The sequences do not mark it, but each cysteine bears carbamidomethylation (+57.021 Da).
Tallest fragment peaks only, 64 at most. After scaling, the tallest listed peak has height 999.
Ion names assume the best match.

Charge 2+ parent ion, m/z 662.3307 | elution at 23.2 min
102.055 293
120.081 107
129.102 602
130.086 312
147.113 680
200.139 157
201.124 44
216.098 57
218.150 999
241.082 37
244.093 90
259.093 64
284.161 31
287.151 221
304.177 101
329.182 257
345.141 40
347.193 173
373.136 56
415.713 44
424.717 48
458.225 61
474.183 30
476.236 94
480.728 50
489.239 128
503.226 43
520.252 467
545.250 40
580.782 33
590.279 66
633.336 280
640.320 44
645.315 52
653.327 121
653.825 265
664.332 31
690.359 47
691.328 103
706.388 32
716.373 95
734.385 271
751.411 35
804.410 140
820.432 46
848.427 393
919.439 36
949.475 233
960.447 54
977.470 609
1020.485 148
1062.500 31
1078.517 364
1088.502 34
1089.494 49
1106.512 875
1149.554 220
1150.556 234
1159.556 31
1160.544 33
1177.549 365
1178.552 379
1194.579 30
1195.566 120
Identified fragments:
147.113  y_1
218.150  y_2
347.193  y_3
476.236  y_4
590.279  y_5
691.328  y_6
804.410  y_7
919.439  y_8
1020.485  y_9
304.177  b_2
520.252  b_4
633.336  b_5
734.385  b_6
848.427  b_7
424.717  b_7++
977.470  b_8
489.239  b_8++
1106.512  b_9
1177.549  b_10
129.102  y_1-H2O
130.086  y_1-NH3
200.139  y_2-H2O
201.124  y_2-NH3
329.182  y_3-H2O
458.225  y_4-H2O
287.151  b_2-NH3
503.226  b_4-NH3
716.373  b_6-H2O
415.713  b_7-H2O++
960.447  b_8-NH3
480.728  b_8-NH3++
1088.502  b_9-H2O
1089.494  b_9-NH3
545.250  b_9-NH3++
706.388  a_6
820.432  a_7
949.475  a_8
1078.517  a_9
1149.554  a_10
653.327  precursor-H2O++
216.098  internal TN
241.082  internal EE-H2O
244.093  internal NE
259.093  internal EE
345.141  internal TNE
373.136  internal NEE
474.183  internal TNEE
102.055  immonium E
120.081  immonium F
1150.556  a_10 M+1
1178.552  b_10 M+1
Sequences that fit:
* FRTDITNEEAK | 0.99
Monoisotopic mass: 1322.6466 Da
Error: +0.2 ppm
Intensity explained: 93%
Bonds covered: 9 of 10
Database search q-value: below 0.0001
Order taken from the database: F1-R2

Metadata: Taxonomy: Prevotella intermedia ATCC 25611 = DSM 20706. The digest was prepared with trypsin. The peptides were measured on Orbitrap Fusion Lumos.